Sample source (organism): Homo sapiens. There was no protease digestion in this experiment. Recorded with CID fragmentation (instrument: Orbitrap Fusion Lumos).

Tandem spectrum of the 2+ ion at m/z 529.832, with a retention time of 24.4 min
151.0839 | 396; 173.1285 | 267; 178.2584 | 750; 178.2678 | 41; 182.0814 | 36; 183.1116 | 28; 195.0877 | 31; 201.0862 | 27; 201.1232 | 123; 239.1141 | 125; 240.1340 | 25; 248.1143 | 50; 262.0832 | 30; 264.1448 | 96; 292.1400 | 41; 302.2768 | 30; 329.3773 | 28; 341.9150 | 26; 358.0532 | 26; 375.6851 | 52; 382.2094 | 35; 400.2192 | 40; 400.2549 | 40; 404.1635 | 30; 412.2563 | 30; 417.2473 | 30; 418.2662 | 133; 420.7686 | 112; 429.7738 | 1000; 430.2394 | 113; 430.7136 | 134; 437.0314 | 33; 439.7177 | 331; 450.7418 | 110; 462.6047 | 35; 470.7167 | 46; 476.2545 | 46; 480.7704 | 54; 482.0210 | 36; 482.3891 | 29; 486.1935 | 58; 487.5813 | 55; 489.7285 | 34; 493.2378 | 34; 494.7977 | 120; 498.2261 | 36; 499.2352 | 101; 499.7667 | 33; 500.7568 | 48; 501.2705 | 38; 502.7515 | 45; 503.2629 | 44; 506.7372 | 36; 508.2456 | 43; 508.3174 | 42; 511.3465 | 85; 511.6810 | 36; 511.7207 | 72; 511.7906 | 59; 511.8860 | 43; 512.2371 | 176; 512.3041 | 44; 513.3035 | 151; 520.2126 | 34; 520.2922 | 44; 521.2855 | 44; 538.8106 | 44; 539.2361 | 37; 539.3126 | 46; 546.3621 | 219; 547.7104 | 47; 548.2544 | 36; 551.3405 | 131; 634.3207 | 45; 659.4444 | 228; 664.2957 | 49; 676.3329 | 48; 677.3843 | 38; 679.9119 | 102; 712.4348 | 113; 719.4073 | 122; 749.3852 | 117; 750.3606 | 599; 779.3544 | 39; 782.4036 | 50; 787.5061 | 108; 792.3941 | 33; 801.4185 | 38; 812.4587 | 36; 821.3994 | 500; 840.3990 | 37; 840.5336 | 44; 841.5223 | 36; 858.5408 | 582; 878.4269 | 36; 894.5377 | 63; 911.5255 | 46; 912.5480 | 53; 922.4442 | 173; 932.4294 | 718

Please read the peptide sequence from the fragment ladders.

The precursor at m/z 529.832, charge 2+, has a neutral mass of 1057.649 Da.

y ions in order from the C-terminus, measured from water plus a proton (19.018):
y(n) 418.2662: +399.2484 = an unresolved gap
y(n) 546.3621: +128.0959 = K
y(n) 659.4444: +113.0823 = L/I
y(n) 787.5061: +128.0617 = Q
y(n) 858.5408: +71.0347 = A
From: last y ion; to: whole peptide (MH+); difference: 200.12 = a gap that fits L/I + S, or T + V (order open)

Start at 1.007 (a proton) and follow the b series from the N-terminus:
b2 201.1232: +200.1159 = a gap that fits L/I + S, or T + V (order open)
b4 400.2192: +199.0960 = a gap that fits A + Q (order open)
b5 513.3035: +113.0843 = L/I
b7 712.4348: +199.1313 = a gap that fits A + K (order open)
b9 912.5480: +200.1132 = a gap that fits L/I + S, or T + V (order open)
Interval from the last b ion to the full peptide (MH+ less H2O): 128.10 = K

From b 712.4348, y 418.2662 and the neutral mass: 71.04 = A

Partial sequence: [200.1159]AQLKA[200.1132]K. Read L as L or I.

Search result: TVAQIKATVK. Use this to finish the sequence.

200.1159 = TV (calculated 200.116)
200.1132 = TV (calculated 200.116)
The whole peptide comes to 1057.650 Da, against 1057.649 measured.

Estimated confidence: very strong
Assignments:
173.1285,a2
183.1116,b2-H2O
201.1232,b2
382.2094,b4-H2O
400.2192,b4
400.2549,y4-H2O
412.2563,VAQI internal
418.2662,y4
420.7686,y8-H2O++
429.7738,y8++
513.3035,b5
546.3621,y5
659.4444,y6
712.4348,b7
787.5061,y7
840.5336,y8-H2O
841.5223,y8-NH3
858.5408,y8
894.5377,b9-H2O
912.5480,b9